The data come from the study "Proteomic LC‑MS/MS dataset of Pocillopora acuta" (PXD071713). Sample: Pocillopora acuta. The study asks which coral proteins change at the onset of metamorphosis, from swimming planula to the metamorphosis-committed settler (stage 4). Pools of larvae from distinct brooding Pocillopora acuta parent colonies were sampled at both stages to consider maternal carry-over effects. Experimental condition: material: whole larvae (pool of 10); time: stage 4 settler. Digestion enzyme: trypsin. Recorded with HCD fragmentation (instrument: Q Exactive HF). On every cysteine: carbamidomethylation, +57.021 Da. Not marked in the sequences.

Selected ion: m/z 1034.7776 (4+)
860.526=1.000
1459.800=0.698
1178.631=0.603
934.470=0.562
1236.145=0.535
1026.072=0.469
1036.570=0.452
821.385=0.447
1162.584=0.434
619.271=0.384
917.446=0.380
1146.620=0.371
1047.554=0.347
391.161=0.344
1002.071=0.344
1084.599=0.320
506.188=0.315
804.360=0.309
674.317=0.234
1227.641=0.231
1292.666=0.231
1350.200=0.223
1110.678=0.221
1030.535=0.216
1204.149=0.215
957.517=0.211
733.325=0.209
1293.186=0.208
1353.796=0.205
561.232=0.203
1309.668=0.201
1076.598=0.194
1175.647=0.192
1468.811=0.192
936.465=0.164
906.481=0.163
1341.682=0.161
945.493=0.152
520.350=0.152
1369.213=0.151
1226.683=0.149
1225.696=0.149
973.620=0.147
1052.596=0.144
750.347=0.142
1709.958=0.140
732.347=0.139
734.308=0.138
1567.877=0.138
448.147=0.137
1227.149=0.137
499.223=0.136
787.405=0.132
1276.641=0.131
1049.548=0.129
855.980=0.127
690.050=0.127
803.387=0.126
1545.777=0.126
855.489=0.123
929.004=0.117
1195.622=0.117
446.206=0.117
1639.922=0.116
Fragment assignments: y_4 = 520.35, y_8 = 860.53, y_9 = 973.62, y_10 = 1110.68, y_11 = 1225.70, y_12 = 1353.80, y_13 = 1468.81, y_14 = 1567.88, y_16 = 1709.96, y_16++ = 855.49, y_19++ = 1026.07, y_20++ = 1076.60, y_22++ = 1178.63, y_23++ = 1236.15, y_24++ = 1292.67, y_25++ = 1350.20, y_28+++ = 1030.54, b_6 = 750.35, b_7 = 821.39, b_8 = 934.47, b_9 = 1047.55, b_10 = 1162.58, b_11 = 1309.67, y_22-CH4SO++ = 1146.62, y_23-CH4SO++ = 1204.15, y_23-H2O++ = 1227.15, y_23-NH3++ = 1227.64, y_25-NH3++ = 1341.68, b_6-H2O = 732.35, b_6-NH3 = 733.33, b_7-H2O = 803.39, b_7-NH3 = 804.36, b_8-NH3 = 917.45, a_8 = 906.48, internal-DFQ = 391.16, internal-NM(ox)AI = 446.21, internal-DFQD = 506.19
Proposed sequence: FLLDNM(ox)AIIDFQDLDGM(ox)TPLMAAVDKDHLPTAAFLLK (confidence 0.80); FLLDNM(ox)AIIDFQDLDGMTPLM(ox)AAVDKDHLPTAAFLLK (confidence 0.20)
Too few site-determining ions to place the modification firmly.
Protein: Uncharacterized protein (pdam_00013787, A0A3M6UFL9)
Observed mass: 4135.081 Da